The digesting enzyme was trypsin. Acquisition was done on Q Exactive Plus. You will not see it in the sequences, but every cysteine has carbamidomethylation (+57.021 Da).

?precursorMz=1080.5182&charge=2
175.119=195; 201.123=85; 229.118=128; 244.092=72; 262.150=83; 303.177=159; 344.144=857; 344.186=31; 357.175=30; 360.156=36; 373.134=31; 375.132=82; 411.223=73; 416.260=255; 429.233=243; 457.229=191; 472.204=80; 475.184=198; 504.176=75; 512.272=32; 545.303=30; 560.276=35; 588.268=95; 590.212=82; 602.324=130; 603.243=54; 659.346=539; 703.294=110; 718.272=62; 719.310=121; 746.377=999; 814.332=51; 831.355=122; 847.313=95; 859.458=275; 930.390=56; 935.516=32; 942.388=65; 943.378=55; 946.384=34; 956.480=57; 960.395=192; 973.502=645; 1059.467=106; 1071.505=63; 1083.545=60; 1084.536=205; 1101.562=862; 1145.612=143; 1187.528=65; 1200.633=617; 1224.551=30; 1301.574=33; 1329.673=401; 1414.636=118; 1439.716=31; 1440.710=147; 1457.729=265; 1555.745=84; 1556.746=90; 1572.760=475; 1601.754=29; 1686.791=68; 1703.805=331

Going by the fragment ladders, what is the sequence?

Precursor: m/z 1080.5182; charge: 2+; neutral mass: 2159.022 Da.

y series from the C-terminal end, starting value H2O + H+ (19.018):
y1 175.119: +156.101 = R
y2 303.177: +128.058 = Q
y3 416.260: +113.083 = L/I
y4 545.303: +129.043 = E
y5 602.324: +57.021 = G
y6 659.346: +57.022 = G
y7 746.377: +87.031 = S
y8 859.458: +113.081 = L/I
y9 973.502: +114.044 = N
y10 1101.562: +128.060 = Q
y11 1200.633: +99.071 = V
y12 1329.673: +129.040 = E
y13 1457.729: +128.056 = Q
y14 1572.760: +115.031 = D
y15 1703.805: +131.045 = M
From the final y ion to the full peptide (MH+): 456.22 = a gap, not read here

b fragments, read from the N-terminus, starting with one proton (1.007):
b2 229.118: +228.111 = possibly D + L/I, or E + V, or M + P
b3 344.144: +115.026 = D
b4 457.229: +113.085 = L/I
b5 588.268: +131.039 = M
b6 703.294: +115.026 = D
b7 831.355: +128.061 = Q
b8 960.395: +129.040 = E
b9 1059.467: +99.072 = V
b10 1187.528: +128.061 = Q
b11 1301.574: +114.046 = N

Sequence with mass gaps: <gap 228.111>DLMDQEVQNLSGGELQR. L stands for leucine or isoleucine, which have the same mass.

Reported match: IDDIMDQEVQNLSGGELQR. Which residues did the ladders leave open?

The gap of 228.111 is ID, calculated 228.111.
Total: 2159.016 Da calculated, 2159.022 Da from the precursor.

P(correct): 0.99
What each peak is:
ion	m/z
y1	175.12
a2	201.12
b2	229.12
DQ internal	244.09
y2	303.18
b3	344.14
QEV internal	357.18
DIM internal	360.16
DQE internal	373.13
MDQ internal	375.13
y3	416.26
a4	429.23
b4	457.23
DQEV internal	472.20
DDIM internal	475.18
MDQE internal	504.18
y4	545.30
a5	560.28
b5	588.27
y5	602.32
y6	659.35
b6	703.29
y7	746.38
b7-17	814.33
b7	831.36
y8	859.46
b8-18	942.39
b8-17	943.38
y9-17	956.48
b8	960.40
y9	973.50
b9	1059.47
precursor-18^2	1071.51
y10-18	1083.55
y10-17	1084.54
y10	1101.56
b10	1187.53
y11	1200.63
b11	1301.57
y12	1329.67
b12	1414.64
y13-18	1439.72
y13-17	1440.71
y13	1457.73
y14-17	1555.75
y14-17 isotope	1556.75
y14	1572.76
y15	1703.81